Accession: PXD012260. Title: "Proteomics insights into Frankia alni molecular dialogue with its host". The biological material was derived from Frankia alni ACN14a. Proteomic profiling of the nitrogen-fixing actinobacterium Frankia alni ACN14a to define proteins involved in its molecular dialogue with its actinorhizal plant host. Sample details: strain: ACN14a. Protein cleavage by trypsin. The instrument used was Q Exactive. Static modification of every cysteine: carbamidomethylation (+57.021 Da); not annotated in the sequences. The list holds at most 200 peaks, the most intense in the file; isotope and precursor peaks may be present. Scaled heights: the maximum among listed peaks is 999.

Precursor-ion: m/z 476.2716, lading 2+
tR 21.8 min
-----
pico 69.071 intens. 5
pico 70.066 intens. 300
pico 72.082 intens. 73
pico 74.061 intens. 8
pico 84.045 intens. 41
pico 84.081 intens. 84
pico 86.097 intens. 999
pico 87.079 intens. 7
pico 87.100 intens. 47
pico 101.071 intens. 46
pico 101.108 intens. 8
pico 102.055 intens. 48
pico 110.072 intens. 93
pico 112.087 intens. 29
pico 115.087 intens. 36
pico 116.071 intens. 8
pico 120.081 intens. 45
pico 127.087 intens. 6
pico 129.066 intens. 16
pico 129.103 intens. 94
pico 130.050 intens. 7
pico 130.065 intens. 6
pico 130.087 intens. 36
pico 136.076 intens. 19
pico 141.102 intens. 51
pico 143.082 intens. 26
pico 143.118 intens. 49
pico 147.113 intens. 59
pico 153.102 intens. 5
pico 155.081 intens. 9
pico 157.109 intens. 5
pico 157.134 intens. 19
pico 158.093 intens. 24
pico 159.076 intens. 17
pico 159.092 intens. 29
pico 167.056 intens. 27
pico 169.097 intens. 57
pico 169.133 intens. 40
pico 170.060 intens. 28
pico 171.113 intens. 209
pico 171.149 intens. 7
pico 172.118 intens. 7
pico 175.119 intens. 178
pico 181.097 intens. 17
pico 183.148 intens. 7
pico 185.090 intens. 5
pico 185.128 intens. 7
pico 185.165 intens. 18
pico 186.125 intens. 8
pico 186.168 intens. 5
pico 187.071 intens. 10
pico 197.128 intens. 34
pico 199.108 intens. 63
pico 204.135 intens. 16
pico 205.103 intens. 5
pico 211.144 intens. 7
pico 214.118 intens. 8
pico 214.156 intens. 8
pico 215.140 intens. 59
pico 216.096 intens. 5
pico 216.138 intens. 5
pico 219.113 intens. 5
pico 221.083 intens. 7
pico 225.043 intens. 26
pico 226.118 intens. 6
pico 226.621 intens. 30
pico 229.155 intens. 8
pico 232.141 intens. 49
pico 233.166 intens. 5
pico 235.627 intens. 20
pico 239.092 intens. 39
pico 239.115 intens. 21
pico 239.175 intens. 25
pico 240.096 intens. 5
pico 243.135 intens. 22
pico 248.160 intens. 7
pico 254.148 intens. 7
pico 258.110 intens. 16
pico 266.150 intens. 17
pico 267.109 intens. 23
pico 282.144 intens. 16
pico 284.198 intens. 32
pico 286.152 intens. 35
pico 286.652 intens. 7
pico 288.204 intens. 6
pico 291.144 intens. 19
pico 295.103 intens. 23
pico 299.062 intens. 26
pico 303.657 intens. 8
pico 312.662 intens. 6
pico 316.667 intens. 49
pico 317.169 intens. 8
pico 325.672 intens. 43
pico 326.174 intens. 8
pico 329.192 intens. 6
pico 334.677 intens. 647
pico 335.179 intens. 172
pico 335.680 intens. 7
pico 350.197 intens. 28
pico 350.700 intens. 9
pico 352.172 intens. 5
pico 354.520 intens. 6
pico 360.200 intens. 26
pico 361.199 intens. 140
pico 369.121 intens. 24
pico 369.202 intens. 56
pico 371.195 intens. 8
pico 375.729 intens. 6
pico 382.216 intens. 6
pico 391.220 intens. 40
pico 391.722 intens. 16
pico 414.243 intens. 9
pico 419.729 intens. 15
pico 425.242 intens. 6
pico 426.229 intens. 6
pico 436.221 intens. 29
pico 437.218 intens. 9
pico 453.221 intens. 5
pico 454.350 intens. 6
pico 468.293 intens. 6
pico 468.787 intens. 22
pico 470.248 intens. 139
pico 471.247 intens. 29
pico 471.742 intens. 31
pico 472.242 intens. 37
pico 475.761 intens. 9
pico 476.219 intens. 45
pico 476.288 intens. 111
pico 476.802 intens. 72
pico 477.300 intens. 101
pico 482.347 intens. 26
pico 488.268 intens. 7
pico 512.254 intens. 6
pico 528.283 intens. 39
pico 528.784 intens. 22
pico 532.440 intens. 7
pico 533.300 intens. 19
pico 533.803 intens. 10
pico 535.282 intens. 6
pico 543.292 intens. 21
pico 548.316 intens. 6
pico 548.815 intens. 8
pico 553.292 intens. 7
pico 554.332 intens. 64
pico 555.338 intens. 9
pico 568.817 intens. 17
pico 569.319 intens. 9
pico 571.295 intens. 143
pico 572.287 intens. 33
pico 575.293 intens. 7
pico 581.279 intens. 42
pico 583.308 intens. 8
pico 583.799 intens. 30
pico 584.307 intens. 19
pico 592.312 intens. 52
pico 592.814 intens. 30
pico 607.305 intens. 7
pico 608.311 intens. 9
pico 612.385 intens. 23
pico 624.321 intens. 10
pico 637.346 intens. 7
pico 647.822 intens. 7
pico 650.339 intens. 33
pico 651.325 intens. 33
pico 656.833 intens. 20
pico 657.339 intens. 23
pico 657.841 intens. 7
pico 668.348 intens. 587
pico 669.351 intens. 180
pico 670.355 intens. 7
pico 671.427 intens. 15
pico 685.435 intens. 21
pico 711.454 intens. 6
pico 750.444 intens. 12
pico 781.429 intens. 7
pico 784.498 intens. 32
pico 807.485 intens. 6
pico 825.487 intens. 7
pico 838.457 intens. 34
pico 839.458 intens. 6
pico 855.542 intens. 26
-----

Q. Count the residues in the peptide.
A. Length: 9 residues.

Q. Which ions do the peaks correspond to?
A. 175.119 is y1, 232.141 is y2, 369.202 is y3, 470.248 is y4, 235.627 is y4++, 571.295 is y5, 286.152 is y5++, 668.348 is y6, 334.677 is y6++, 781.429 is y7, 391.220 is y7++, 838.457 is y8, 419.729 is y8++, 171.113 is b2, 284.198 is b3, 157.109 is y1-H2O, 158.093 is y1-NH3, 352.172 is y3-NH3, 453.221 is y4-NH3, 226.621 is y4-H2O++, 650.339 is y6-H2O, 651.325 is y6-NH3, 325.672 is y6-H2O++, 382.216 is y7-H2O++, 153.102 is b2-H2O, 143.118 is a2, 181.097 is int(PT-H2O), 183.148 is int(LP-CO), 199.108 is int(PT), 211.144 is int(LP), 239.115 is int(TH), 437.218 is int(PTTH), 70.066 is imm. P, 74.061 is imm. T, 86.097 is imm. L/I, 110.072 is imm. H, 112.087 is imm. R-NH3, 87.100 is imm. L/I M+1, 172.118 is b2 M+1, 286.652 is y5++ M+1, 326.174 is y6-H2O++ M+1, 335.179 is y6++ M+1, 335.680 is y6++ M+2, 391.722 is y7++ M+1, 471.247 is y4 M+1, 669.351 is y6 M+1, 670.355 is y6 M+2, 839.458 is y8 M+1

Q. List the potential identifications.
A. LGLPTTHGR (0.99)

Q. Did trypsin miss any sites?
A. Missed cleavages: none.